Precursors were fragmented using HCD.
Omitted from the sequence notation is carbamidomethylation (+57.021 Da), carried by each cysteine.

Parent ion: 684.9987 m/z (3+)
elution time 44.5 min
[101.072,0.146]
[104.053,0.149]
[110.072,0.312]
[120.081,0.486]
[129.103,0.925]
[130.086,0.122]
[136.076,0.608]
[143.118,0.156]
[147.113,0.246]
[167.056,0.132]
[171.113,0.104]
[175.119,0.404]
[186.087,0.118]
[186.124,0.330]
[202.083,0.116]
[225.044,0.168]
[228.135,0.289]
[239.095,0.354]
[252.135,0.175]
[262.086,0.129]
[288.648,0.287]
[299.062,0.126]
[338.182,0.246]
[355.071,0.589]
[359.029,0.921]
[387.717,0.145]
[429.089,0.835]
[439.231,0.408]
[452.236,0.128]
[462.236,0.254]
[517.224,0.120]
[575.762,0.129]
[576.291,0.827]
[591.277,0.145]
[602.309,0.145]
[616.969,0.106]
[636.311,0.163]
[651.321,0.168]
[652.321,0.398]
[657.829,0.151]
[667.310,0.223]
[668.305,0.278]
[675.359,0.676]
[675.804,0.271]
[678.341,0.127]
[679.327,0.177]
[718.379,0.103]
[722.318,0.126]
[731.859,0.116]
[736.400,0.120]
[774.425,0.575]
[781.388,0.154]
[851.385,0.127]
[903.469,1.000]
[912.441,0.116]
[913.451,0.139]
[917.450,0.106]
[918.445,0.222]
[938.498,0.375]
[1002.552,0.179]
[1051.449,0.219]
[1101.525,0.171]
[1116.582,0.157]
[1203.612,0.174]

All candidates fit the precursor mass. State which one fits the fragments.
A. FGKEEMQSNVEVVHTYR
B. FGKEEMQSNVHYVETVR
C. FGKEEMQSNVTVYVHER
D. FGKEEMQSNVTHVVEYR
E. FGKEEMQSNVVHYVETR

Answer A: FGKEEMQSNVEVVHTYR. b and y ions with a match: 19 for A, 13 for B, 13 for C, 14 for D and 13 for E.

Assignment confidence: 0.99
Fragment annotation:
  903.47 y7
  576.29 y4
  675.36 y5
  136.08 imm(Y)
  774.43 y6
  120.08 imm(F)
  439.23 y3
  175.12 y1
  186.12 internal GK
  110.07 imm(H)
  288.65 y4++
  462.24 b4
  338.18 y2
  1051.45 b9
  679.33 precursor-NH3+++
  1203.61 y10
  1116.58 y9
  657.83 y11-NH3++
  104.05 imm(M)
  101.07 imm(Q)
  602.31 y10++
  591.28 b5
  387.72 y6++
  575.76 b10++
  452.24 y7++
  722.32 b6
  517.22 b9-H2O++
  202.08 internal SN
  731.86 y12++
  616.97 y15+++